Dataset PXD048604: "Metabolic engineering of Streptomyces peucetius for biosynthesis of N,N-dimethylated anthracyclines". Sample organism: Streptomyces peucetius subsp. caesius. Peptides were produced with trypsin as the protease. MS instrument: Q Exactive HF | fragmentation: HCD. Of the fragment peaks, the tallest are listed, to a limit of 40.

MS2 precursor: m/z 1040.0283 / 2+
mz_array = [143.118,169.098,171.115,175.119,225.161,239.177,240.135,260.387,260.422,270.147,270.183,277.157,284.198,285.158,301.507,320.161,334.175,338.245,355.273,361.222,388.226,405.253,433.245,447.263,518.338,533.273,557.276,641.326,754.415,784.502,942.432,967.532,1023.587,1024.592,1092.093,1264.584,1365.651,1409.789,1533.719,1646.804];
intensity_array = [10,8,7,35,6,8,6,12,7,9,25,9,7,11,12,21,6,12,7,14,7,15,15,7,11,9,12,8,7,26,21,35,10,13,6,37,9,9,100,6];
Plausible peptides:
* LGVYLPATPTEFQEGDVSR (confident)
PTMs: none | Precursor error: +4.8 ppm | Share of listed intensity explained: 55% | Precursor neutral mass: 2078.042 Da
Labelled peaks: y(1) +R = 175.119; y(3) +VS = 361.222; y(5) +GD = 533.273; y(11) = 1264.584; y(12) +T = 1365.651; y(14) +PA = 1533.719; y(15) +L = 1646.804; b(2) +LG = 171.115; b(3) +V = 270.183; b(4) +Y = 433.245; a(2) = 143.118; a(4) = 405.253; int. PA = 169.098; int. PAT = 270.147; int. YL = 277.157; int. GVY = 320.161